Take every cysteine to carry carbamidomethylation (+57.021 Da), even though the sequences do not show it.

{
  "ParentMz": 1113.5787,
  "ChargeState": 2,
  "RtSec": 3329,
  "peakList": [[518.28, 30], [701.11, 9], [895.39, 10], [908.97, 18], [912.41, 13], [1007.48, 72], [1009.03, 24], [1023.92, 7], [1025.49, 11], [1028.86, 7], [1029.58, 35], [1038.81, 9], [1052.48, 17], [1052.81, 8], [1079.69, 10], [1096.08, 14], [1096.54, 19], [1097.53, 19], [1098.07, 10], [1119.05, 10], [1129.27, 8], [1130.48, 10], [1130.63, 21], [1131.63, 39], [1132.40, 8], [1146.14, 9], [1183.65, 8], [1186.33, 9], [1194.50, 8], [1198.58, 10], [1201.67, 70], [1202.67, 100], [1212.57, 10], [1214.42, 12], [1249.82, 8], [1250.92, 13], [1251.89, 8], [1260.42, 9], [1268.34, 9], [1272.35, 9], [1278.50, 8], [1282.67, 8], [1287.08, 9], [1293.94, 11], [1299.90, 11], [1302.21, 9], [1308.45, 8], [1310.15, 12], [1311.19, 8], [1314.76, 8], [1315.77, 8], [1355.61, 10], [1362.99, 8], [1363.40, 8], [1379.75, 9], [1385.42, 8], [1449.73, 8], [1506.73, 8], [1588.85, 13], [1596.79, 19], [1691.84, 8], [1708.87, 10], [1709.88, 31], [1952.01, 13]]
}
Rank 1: (pyro)-QVTVNNGDTIATGDLLIEIEK - probable
Calculated mass: 2225.1427 Da
Intensity explained: 44%
Cleavages seen: 5 of 20
From protein: Pyruvate carboxylase (pycA, A0A0H3JRU9)
Position in protein: 1127-1147
Ion assignments: y4 518.28, b9 912.41, b10-H2O 1007.48, b10 1025.49, y9 1029.58, b11 1096.54, b11 13C 1097.53, y10 1130.63, y11-H2O 1183.65, y11 1201.67, y11 13C 1202.67, y12 1314.76, y12 13C 1315.77, b17-NH3 1691.84, b17 1708.87

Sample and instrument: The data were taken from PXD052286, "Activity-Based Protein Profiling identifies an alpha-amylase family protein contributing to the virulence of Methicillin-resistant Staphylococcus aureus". In terms of species, the sample is from Staphylococcus aureus. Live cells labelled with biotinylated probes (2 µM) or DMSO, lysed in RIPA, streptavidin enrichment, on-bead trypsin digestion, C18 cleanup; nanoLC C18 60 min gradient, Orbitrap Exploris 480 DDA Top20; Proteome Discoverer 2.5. Conditions of this sample: strain: USA300 JE2; material: cells; medium: tryptic soy agar with 100 mM MgCl2; time: 24 h growth; extract: streptavidin enrichment of probe-labelled proteins. Digest: trypsin. Fragmentation used: CID.